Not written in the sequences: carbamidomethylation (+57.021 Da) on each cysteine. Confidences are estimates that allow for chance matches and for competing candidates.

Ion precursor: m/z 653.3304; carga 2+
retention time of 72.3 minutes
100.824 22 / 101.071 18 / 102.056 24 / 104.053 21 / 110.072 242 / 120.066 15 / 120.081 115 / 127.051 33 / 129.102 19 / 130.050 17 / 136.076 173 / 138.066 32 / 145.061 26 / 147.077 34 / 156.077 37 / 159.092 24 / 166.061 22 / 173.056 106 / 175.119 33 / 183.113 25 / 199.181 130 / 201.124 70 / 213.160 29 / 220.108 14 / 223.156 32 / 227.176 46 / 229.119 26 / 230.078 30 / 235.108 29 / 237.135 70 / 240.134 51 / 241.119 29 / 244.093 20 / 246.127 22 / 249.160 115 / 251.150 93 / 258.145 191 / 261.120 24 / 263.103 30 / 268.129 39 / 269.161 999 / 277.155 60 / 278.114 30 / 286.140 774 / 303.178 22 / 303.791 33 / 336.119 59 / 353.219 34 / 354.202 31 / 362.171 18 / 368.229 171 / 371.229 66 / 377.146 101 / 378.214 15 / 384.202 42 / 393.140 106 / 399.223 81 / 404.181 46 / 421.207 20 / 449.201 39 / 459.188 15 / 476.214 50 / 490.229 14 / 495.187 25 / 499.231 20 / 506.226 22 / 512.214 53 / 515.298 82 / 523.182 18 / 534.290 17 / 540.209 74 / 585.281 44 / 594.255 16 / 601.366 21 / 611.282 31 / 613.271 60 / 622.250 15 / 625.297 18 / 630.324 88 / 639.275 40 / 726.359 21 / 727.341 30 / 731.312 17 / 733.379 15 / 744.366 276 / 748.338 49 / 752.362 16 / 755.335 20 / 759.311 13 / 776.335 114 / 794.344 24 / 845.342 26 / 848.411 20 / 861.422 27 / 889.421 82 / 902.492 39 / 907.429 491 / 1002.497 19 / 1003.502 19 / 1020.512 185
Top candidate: GDILYNDFVHL
How sure: secure, 99%
Elemental formula: C61H88N14O18
Calculated mass: 1304.6401 Da
Precursor mass error: +4.7 ppm
Bonds covered: 8 of 10
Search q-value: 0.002
Source protein: Myosin regulatory light polypeptide 9-like (LOC116288977, A0A6P8H882)
Measured neutral mass: 1304.646 Da
Peptide ends: one end was not made by the enzyme
Peak labels:
110.072,imm(H)
120.081,imm(F)
136.076,imm(Y)
145.061,a2
173.056,b2
199.181,int. IL-CO
201.124,int. DI-CO
227.176,int. IL
229.119,int. DI
230.078,int. ND
235.108,int. DF-CO
237.135,int. VH
249.160,int. LY-CO
251.150,y2-H2O
258.145,a3
263.103,int. DF
268.129,b3-H2O
269.161,y2
277.155,int. LY
278.114,int. YN
286.140,b3
362.171,int. DFV
368.229,y3
371.229,a4
377.146,int. NDF
384.202,int. FVH
393.140,int. YND
399.223,b4
476.214,int. NDFV
499.231,int. DFVH
506.226,int. LYND
515.298,y4
540.209,int. YNDF
630.324,y5
726.359,y6-H2O
727.341,y6-NH3
744.366,y6
889.421,y7-H2O
907.429,y7
1002.497,y8-H2O
1003.502,y8-H2O iso1
1020.512,y8

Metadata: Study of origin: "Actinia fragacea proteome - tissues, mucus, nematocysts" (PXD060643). The biological material was derived from Actinia fragacea. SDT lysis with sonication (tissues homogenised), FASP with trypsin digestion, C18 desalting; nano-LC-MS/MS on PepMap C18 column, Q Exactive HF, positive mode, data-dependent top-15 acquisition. Sample details: extract: SDT buffer protein extract, trypsin digest. Proteolytic enzyme: trypsin. Instrument: Q Exactive HF; fragmentation: HCD.